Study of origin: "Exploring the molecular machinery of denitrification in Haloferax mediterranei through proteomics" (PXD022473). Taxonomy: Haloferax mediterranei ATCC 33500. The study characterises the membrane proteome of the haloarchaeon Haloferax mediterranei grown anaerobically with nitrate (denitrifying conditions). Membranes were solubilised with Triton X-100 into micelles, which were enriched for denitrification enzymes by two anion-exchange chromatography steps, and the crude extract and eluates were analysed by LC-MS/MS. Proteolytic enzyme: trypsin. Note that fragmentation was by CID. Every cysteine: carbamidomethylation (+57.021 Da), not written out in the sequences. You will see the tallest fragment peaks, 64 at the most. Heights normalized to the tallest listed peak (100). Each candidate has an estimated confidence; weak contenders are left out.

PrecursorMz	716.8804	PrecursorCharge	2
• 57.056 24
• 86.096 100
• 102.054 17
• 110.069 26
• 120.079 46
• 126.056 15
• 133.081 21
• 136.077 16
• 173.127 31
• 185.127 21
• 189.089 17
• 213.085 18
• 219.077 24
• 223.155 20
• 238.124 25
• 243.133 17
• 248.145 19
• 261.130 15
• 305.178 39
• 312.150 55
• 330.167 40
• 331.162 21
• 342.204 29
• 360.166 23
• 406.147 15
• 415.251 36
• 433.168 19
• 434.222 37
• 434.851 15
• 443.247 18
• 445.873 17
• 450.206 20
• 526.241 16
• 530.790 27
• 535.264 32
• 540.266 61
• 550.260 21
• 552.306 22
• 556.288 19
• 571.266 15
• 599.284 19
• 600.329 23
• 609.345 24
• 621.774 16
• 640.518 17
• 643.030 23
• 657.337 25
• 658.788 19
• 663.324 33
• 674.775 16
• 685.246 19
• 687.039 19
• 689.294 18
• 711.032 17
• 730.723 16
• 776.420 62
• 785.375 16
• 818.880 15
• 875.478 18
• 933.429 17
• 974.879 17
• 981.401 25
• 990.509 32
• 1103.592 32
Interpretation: ESLLDVIQTETGK
How sure: almost certain
Modifications: none | Monoisotopic mass: 1431.7457 Da | Matched intensity: 43% | Bonds covered: 8 of 12 | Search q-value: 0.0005 | Protein: Aldehyde dehydrogenase (gabD2, I3R7V3) | Position in protein: 90-102 | Protein's organism: Haloferax mediterranei
Assignments: 86.096 = immonium L/I | 102.054 = a1 | 189.089 = a2 | 305.178 = y3 | 312.150 = b3-18 | 330.167 = b3 | 415.251 = a4 | 434.222 = y4 | 443.247 = b4 | 535.264 = y5 | 540.266 = b5-18 | 552.306 = y10^2 | 600.329 = y11-17^2 | 657.337 = b6 | 663.324 = y6 | 776.420 = y7 | 875.478 = y8 | 990.509 = y9 | 1103.592 = y10